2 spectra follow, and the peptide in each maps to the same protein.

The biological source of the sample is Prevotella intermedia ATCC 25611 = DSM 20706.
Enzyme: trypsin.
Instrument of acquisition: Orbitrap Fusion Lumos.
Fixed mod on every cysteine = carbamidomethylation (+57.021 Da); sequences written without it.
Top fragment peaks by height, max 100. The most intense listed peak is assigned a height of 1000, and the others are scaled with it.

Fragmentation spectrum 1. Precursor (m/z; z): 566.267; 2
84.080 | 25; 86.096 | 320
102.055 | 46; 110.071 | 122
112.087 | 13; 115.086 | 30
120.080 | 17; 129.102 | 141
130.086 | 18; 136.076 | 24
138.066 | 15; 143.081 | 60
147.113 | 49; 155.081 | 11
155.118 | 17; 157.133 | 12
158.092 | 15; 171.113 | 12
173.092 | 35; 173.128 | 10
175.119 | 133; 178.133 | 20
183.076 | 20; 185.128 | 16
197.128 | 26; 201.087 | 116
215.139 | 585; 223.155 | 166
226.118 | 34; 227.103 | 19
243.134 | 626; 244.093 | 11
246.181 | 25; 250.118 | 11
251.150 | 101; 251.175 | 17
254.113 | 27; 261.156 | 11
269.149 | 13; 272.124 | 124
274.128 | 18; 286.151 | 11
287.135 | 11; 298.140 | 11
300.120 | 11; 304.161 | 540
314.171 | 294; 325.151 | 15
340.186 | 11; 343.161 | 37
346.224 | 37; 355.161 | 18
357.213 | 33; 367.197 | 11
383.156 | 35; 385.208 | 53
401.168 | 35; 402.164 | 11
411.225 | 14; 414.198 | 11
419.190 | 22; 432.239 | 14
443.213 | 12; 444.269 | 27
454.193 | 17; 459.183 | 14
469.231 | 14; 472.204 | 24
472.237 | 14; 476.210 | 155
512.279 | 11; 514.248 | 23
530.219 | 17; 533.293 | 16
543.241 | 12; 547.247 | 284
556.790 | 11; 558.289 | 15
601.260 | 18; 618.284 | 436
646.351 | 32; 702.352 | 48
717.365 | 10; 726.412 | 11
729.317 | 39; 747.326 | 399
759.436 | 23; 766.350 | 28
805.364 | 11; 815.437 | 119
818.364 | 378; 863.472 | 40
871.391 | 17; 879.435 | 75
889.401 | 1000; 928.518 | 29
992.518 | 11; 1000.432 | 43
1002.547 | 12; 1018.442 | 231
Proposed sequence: IEAAEAAGDER
Confidence in the match: 99%
Marked peaks:
imm. L/I 86.096
imm. E 102.055
imm. R-17 112.087
int. AA-28 115.086
int. AA 143.081
y1-17 158.092
int. EA-28 173.092
y1 175.119
int. EA-18 183.076
int. EA 201.087
a2 215.139
b2 243.134
int. AGD 244.093
int. EAA-18 254.113
int. EAA 272.124
y5^2 274.128
y2-18 286.151
y2-17 287.135
y2 304.161
b3 314.171
int. AAEA 343.161
a4 357.213
b4-18 367.197
b4 385.208
y8-17^2 401.168
y3-17 402.164
y3 419.190
y4-17 459.183
y4 476.210
b5 514.248
y5-17 530.219
y5 547.247
y6-17 601.260
y6 618.284
y7-18 729.317
y7 747.326
y8 818.364
y9-18 871.391
y9 889.401
y10-18 1000.432
y10 1018.442

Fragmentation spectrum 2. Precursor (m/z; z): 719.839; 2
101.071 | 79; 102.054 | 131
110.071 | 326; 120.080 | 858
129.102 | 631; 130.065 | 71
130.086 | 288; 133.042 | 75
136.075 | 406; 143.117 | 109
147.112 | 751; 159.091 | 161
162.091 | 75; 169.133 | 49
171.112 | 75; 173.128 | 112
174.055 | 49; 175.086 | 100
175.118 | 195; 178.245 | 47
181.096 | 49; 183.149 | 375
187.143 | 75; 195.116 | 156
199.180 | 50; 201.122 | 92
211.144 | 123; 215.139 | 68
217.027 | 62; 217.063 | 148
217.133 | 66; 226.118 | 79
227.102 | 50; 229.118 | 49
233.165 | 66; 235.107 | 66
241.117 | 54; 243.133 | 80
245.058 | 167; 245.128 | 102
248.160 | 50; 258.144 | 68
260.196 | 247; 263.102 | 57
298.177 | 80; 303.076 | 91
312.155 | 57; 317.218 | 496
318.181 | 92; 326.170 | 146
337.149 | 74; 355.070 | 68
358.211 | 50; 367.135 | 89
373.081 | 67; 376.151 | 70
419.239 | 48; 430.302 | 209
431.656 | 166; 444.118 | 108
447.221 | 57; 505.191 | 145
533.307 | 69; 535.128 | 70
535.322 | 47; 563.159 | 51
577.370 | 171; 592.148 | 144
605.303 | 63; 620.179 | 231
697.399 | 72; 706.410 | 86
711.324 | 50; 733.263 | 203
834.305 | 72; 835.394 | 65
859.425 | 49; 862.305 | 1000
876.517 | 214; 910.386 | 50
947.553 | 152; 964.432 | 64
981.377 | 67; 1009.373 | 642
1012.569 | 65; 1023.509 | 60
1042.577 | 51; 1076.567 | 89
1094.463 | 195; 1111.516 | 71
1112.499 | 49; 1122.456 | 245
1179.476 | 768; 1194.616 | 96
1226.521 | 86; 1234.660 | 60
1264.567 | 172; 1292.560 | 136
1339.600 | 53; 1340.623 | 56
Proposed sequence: M[+15.9949]D[-18.0106]SCAGLEFLGIK
Confidence in the match: 90%
Marked peaks:
imm. E 102.054
imm. F 120.080
y1-18 129.102
y1-17 130.086
imm. C(cam) 133.042
int. GL-28 143.117
y1 147.112
int. GL 171.112
int. LE-28 215.139
a2 217.063
int. LE 243.133
b2 245.058
y2 260.196
y3 317.218
int. FLG 318.181
y4 430.302
int. GLEF 447.221
b5 563.159
y5 577.370
b6 620.179
y6 706.410
p-17^2 711.324
b7 733.263
a8 834.305
b8 862.305
y8 876.517
y9 947.553
a9 981.377
b9 1009.373
a10 1094.463
b10 1122.456
b11 1179.476
y11 1194.616
a12 1264.567
b12 1292.560

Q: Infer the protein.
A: Acetate kinase (ackA, A0A1P8JJ29).

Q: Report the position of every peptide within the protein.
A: IEAAEAAGDER (287-297), MDSCAGLEFLGIK (341-353).

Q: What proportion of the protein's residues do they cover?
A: 24 of 401 residues; coverage 6%.